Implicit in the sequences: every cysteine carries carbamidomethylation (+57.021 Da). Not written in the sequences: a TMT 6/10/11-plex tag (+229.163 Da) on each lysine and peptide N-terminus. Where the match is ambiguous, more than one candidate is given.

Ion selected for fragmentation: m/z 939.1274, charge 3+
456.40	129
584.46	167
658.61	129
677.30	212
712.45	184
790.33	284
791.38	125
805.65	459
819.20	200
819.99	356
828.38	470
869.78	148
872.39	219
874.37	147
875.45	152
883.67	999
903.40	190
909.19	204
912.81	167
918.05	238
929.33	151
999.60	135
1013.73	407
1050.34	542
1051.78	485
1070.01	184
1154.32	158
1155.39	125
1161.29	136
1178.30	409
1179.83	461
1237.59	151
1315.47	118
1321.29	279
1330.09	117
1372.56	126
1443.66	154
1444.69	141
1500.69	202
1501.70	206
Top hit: LLQQCGPQCEGHQLFLCNVER
Probability: 99%
Modifications: only the fixed ones | Formula: C116[13C]4H192N35[15N]O36S3 | Precursor mass error: +1.3 ppm | Bond coverage: 12 of 20 | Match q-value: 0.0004 | Protein: GPI-N-acetylgalactosamine transferase PGAP4 (PGAP4, Q9BRR3) | Residues: 128-148 | Protein's organism: Homo sapiens | Measured neutral mass: 2814.360 Da | Residues whose order the peaks leave open: L1-L2, P7-C9, H12-Q13, L14-F15, C17-E20
Explained peaks:
677.30 y5
790.33 y6
1050.34 y8
658.61 y10++
1372.56 y11
1501.70 y12
456.40 b2
584.46 b3
712.45 b4
872.39 b5
929.33 b6
1443.66 b10
1500.69 b11
883.67 b13++
1013.73 b15++
1070.01 b16++
1321.29 b20++
874.37 b13-H2O++
819.20 b12++ or y20-H2O+++
791.38 y6 isotope
1444.69 b10 isotope

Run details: In terms of species, the sample is from Homo sapiens. Recorded for this sample: run type: fraction series; material: hiPSC-derived pancreatic endocrine cells and adult pancreatic islets (mixed in TMT pool); extract: basic pH reversed-phase peptide fraction. Proteins were subjected to digestion with trypsin. Measured on Orbitrap Fusion (CID). The fragment scans are low resolution (about ±0.5 m/z).